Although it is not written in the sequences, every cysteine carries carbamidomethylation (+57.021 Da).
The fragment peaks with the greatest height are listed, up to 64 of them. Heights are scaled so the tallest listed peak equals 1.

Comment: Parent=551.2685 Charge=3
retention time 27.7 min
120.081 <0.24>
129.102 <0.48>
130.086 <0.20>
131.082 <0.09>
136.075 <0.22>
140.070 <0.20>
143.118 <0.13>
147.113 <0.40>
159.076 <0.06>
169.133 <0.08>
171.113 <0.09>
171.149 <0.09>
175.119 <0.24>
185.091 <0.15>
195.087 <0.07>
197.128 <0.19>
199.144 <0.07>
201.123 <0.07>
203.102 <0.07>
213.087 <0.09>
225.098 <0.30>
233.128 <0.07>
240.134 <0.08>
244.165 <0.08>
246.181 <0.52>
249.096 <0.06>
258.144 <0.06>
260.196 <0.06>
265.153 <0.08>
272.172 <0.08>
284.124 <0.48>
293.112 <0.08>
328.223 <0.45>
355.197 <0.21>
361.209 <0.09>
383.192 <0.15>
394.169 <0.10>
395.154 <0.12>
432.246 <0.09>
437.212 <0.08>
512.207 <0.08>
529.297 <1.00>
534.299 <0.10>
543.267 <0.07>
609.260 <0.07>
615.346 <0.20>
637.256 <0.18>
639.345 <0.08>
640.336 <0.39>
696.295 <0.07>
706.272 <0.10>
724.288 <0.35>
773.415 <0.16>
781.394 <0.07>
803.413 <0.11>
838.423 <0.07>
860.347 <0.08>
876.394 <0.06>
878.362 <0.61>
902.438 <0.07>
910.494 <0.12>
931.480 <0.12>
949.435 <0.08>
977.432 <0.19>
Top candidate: ETGTEHSPGVQPADVK
Match confidence: probable
Modified residues: none
Formula: C69H110N20O27
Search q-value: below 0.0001
Protein match: Mth938 domain-containing protein (Aamdc, Q8R0P4)
Neutral mass: 1650.784 Da
Order taken from the database: E1-S7, P8-Q11
Fragment annotation:
mz,ion
129.10,y1-H2O
130.09,y1-NH3
131.08,int(TG-CO)
147.11,y1
159.08,int(TG)
185.09,int(SP)
203.10,a2
213.09,b2-H2O
225.10,int(HS)
246.18,y2
265.15,y5++
284.12,int(PAD)
361.21,y3
383.19,int(PADV)
432.25,y4
529.30,y5
637.26,b6-H2O
639.35,y6-H2O
640.34,y6-NH3
724.29,b7-H2O
878.36,b9-H2O
910.49,y9
977.43,b10-H2O

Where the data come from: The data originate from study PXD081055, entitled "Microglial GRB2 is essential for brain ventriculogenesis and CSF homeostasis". The origin of the sample is Mus musculus. Sample details: material: whole brain; genotype: microglia-specific Grb2 knockout (Cx3cr1-Cre Grb2 fl/fl); health: hydrocephalus. Enzyme: trypsin. Instrument and fragmentation method: Q Exactive Plus, HCD.